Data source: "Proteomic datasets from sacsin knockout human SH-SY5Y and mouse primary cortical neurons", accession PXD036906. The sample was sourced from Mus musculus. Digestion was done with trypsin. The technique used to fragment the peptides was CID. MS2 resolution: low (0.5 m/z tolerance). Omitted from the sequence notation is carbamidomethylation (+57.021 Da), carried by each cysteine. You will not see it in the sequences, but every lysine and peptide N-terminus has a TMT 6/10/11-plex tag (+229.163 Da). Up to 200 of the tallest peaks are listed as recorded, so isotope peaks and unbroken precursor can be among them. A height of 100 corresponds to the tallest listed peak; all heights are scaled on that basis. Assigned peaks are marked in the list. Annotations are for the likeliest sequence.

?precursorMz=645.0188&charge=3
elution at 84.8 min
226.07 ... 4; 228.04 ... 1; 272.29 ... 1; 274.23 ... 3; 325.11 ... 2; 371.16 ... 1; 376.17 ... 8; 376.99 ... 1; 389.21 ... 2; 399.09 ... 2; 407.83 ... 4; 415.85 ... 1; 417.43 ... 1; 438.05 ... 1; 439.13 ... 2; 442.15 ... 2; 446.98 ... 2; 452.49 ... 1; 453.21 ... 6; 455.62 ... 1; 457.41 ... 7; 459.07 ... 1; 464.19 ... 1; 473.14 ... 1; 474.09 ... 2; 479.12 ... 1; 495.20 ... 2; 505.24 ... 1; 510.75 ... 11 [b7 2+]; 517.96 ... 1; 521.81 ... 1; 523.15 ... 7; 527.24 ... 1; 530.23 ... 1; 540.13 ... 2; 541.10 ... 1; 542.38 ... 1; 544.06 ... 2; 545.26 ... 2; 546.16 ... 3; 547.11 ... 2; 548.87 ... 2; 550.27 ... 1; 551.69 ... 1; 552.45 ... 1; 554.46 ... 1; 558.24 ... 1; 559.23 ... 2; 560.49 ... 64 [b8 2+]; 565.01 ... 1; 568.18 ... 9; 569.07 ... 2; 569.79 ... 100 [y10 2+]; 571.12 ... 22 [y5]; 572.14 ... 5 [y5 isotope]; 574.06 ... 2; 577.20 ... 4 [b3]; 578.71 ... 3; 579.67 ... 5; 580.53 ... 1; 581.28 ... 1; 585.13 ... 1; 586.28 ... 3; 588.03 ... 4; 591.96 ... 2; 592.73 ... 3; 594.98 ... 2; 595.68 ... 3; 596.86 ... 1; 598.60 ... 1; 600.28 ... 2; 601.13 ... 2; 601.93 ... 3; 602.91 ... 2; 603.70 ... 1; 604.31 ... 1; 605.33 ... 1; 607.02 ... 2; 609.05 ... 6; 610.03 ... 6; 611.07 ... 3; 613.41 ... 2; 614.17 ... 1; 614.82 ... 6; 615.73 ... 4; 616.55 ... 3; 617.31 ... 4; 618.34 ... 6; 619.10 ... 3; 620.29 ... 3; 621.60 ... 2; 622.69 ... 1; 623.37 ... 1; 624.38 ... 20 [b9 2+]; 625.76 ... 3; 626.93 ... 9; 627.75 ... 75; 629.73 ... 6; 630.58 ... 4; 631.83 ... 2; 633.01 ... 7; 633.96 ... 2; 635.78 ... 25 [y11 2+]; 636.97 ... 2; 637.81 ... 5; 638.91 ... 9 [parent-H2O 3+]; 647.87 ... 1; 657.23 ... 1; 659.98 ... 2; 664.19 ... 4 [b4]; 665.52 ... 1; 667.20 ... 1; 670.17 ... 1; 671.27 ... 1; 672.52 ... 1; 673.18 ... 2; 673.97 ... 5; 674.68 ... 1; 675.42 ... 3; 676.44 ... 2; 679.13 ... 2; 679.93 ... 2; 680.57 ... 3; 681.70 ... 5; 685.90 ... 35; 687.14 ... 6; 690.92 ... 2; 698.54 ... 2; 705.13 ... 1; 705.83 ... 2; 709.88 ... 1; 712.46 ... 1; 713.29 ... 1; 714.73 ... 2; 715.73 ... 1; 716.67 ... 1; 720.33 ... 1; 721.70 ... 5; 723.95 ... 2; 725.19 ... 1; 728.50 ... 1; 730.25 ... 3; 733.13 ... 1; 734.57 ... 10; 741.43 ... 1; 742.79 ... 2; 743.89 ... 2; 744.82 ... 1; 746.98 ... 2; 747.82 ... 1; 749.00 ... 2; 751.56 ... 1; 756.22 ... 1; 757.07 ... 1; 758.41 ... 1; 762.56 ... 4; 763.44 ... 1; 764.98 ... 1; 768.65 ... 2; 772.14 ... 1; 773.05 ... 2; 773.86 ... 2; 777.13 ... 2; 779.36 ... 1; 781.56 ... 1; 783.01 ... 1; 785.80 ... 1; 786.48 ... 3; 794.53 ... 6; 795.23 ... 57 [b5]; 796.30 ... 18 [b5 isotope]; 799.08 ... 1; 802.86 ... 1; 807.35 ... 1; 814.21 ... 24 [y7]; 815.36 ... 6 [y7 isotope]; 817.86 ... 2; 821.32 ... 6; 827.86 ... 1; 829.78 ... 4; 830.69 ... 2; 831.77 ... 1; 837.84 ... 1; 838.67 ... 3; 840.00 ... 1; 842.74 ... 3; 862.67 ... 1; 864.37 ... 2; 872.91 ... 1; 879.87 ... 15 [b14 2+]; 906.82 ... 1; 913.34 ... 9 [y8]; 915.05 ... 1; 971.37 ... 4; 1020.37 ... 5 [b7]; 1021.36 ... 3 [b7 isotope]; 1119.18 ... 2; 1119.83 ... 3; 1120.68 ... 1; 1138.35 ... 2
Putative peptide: FSLSMPQVQDPSLVR - 99%
Modified residues: only the fixed ones | Molecular formula: C83[13C]4H142N21[15N]O25S | Calculated monoisotopic mass: 1932.0342 Da | Mass error: +0.2 ppm | Share of listed intensity explained: 43% | Cleavages seen: 8 of 14 | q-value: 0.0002 | Source protein: Receptor-type tyrosine-protein phosphatase F (Ptprf, A2A8L5) | Position in protein: 1107-1121 | Taxon: Mus musculus | Neutral mass: 1932.035 Da